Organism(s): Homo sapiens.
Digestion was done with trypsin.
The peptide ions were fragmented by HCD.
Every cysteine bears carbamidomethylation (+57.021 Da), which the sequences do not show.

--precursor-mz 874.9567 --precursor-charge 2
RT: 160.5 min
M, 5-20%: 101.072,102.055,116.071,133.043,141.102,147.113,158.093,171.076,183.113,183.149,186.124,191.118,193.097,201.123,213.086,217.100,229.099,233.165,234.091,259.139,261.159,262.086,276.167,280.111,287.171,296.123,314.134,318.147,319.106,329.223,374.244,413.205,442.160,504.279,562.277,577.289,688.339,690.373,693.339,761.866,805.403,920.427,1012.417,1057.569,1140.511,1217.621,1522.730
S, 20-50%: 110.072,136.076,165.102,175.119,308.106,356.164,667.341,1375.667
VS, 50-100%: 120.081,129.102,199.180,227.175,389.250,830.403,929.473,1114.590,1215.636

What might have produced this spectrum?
{"LLFCTGKVYYDLTR": "99%"}

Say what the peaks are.
imm(F) (120.081); imm(C(cam)) (133.043); imm(Y) (136.076); y1-NH3 (158.093); y1 (175.119); internal GK (186.124); a2 (199.180); b2 (227.175); internal LF-CO (233.165); internal CT-CO (234.091); y2-NH3 (259.139); internal LF (261.159); internal CT (262.086); y2 (276.167); internal FC-CO (280.111); internal TGK (287.171); internal FC (308.106); internal CTG (319.106); b3 (374.244); y3 (389.250); internal YYD (442.160); y4 (504.279); y5 (667.341); y11 2+ (688.339); y12 2+ (761.866); y6 (830.403); y7 (929.473); y8 (1057.569); y9 (1114.590); y10 (1215.636); y11 (1375.667); y12 (1522.730)

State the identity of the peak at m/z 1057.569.
The peak at m/z 1057.569 is assigned to y8, which represents the last 8 residues (KVYYDLTR), charge 1+.